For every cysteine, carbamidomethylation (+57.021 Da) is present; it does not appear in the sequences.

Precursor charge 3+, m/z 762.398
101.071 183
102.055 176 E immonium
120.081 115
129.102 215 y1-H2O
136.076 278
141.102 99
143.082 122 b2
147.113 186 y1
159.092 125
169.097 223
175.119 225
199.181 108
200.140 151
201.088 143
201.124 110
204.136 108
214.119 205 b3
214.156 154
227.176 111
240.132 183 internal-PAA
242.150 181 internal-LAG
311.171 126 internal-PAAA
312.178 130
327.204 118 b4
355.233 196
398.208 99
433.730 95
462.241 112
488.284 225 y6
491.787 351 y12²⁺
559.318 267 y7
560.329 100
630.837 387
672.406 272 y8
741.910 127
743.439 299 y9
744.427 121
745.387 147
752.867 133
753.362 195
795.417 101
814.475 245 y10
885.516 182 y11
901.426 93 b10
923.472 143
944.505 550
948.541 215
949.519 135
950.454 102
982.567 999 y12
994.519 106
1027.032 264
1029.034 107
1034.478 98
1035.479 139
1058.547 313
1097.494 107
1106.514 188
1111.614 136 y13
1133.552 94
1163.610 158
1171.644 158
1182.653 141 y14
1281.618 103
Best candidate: AAALETASADTTAEPAAALAGAGGVK
Chance of being right: 0.90
Close rivals: none
Monoisotopic mass: 2284.1547 Da | Bonds covered: 14 of 25 | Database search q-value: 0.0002 | Species: Rhizobium johnstonii

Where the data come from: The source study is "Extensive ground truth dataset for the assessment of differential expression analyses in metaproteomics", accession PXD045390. Proteins were cut into peptides with trypsin. Acquisition: HCD on Orbitrap Exploris 480.